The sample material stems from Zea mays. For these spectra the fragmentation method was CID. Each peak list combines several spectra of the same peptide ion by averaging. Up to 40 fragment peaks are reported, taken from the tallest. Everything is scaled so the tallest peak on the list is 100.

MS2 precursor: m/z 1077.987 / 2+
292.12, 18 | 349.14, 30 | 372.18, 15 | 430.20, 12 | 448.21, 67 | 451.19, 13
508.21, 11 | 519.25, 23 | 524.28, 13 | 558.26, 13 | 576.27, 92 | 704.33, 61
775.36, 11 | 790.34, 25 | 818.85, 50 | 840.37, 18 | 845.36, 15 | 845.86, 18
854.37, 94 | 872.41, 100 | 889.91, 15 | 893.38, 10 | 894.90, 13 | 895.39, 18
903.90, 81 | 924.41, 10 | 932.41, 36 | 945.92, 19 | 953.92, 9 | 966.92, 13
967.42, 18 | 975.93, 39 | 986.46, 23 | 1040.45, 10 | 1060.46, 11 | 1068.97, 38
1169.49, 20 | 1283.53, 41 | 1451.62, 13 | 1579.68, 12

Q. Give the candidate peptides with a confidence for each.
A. {"TYWGFTHFENPAQGAVGSW": "99%"}

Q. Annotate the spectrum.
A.
292.12 → y2
349.14 → y3
430.20 → y4-H2O
448.21 → y4
451.19 → b3
508.21 → b4
519.25 → y5
524.28 → int PAQGAV
558.26 → y6-H2O
576.27 → y6
704.33 → y7
775.36 → y8
790.34 → b13(2+)
818.85 → b14(2+)
845.36 → b15-H2O(2+)
845.86 → b15-NH3(2+)
854.37 → b15(2+)
872.41 → y9
893.38 → b7
894.90 → b16-H2O(2+)
895.39 → b16-NH3(2+)
903.90 → b16(2+)
932.41 → b17(2+)
945.92 → y17(2+)
966.92 → b18-H2O(2+)
967.42 → b18-NH3(2+)
975.93 → b18(2+)
986.46 → y10
1040.45 → b8
1068.97 → parent-H2O(2+)
1169.49 → b9
1283.53 → b10
1451.62 → b12
1579.68 → b13

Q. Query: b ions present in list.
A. b3, b4, b7, b8, b9, b10, b12, b13, b14, b15, b16, b17 and b18.

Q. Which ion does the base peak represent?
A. The ion observed at m/z 872.41 is y9. It represents the last 9 residues (PAQGAVGSW), charge 1+.

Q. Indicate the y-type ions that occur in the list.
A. y2, y3, y4, y5, y6, y7, y8, y9, y10 and y17.